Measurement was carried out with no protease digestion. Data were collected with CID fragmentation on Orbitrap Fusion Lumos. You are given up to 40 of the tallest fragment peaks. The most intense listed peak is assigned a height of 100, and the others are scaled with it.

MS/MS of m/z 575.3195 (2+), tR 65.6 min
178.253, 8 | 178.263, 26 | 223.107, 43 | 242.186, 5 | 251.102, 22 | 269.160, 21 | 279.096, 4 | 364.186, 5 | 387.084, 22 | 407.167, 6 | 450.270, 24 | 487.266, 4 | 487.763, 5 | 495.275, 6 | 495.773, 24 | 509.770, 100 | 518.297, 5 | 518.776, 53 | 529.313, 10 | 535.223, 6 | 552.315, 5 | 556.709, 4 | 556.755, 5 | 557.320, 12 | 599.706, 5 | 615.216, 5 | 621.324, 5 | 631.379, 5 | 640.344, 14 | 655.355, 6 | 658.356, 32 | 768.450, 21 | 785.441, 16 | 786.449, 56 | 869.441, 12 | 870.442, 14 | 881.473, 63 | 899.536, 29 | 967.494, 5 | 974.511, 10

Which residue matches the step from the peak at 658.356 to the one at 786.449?
Gap 128.093: lysine (K), residue mass 128.095.

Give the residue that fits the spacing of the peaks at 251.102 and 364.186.
Gap: 113.084 | Match: leucine or isoleucine (L/I) | Residue mass: 113.084

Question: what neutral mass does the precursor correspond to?
That works out to 1148.624 Da: (m/z − 1.00728) × 2.

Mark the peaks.
269.16	y2
529.31	y4
658.36	y5
786.45	y6
899.54	y7
450.27	y7^2
251.10	b2
364.19	b3
621.32	b5
881.47	b7
509.77	b8^2
640.34	y5-H2O
223.11	a2
242.19	internal LK
518.30	internal LKEF

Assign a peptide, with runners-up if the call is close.
SYLKEFIHI, probability 99%

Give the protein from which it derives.
Actin-related protein 10 (ACTR10, Q9NZ32), residues 66 to 74.

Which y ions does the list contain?
y2, y4, y5, y6 and y7.

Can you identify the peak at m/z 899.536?
Identity of m/z 899.536: y7 - the last 7 residues (LKEFIHI), charge 1+.

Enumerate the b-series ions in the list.
b2, b3, b5, b7 and b8.